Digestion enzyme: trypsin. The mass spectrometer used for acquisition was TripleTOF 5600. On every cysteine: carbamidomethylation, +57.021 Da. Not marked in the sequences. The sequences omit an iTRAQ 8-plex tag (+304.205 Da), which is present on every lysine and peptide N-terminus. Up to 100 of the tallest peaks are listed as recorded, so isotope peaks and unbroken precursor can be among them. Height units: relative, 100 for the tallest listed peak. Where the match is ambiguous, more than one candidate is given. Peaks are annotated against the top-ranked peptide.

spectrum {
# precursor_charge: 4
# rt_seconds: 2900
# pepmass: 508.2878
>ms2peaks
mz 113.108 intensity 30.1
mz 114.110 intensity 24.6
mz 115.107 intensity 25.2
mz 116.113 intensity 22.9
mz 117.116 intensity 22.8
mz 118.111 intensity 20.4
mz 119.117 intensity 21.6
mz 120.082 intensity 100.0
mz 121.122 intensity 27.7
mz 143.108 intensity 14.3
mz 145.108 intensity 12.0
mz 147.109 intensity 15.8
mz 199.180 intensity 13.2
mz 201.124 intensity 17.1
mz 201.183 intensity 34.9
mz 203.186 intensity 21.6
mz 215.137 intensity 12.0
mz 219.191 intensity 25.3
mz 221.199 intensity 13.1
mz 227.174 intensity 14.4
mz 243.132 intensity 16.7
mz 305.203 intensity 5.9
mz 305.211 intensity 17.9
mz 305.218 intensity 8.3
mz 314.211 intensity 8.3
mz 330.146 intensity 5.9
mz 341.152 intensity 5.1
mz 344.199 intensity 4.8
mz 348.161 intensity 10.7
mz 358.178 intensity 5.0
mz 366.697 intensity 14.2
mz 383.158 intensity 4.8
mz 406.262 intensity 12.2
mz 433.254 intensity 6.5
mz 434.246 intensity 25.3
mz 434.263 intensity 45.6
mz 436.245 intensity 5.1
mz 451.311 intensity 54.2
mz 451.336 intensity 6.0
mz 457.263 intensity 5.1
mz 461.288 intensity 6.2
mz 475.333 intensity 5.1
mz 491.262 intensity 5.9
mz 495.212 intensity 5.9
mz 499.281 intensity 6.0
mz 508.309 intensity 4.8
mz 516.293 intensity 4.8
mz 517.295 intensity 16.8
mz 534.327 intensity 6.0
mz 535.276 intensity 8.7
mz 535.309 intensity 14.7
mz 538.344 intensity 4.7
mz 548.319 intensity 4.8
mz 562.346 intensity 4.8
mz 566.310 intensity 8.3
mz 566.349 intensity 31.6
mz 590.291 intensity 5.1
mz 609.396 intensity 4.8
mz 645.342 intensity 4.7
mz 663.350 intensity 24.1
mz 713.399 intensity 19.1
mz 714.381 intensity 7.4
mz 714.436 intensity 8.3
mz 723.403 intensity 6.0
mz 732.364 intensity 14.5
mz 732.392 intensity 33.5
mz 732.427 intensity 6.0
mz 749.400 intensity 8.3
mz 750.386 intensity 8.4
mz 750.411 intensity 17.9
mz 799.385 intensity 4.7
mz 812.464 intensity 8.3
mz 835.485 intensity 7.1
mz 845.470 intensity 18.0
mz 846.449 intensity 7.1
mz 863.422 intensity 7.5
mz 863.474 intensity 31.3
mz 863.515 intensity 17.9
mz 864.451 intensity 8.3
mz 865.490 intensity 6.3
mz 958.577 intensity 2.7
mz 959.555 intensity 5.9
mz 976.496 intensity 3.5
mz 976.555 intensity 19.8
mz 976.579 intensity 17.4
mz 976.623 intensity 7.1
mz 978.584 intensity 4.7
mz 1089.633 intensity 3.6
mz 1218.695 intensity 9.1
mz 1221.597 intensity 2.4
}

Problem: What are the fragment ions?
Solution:
451.31,y1
566.35,y2
713.40,y3
812.46,y4
434.26,b1
535.31,b2
663.35,b3
750.39,b4
863.47,b5
976.56,b6
1089.63,b7
1218.70,b8
517.30,b2-H2O
645.34,b3-H2O
732.39,b4-H2O
845.47,b5-H2O
846.45,b5-NH3
406.26,a1
305.21,whole tag
113.11,reporter
114.11,reporter
115.11,reporter
116.11,reporter
117.12,reporter
118.11,reporter
119.12,reporter
121.12,reporter

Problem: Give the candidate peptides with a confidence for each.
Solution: {"ETQSLILEVFDK": "99%"}

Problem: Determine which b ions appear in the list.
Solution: b1, b2, b3, b4, b5, b6, b7 and b8.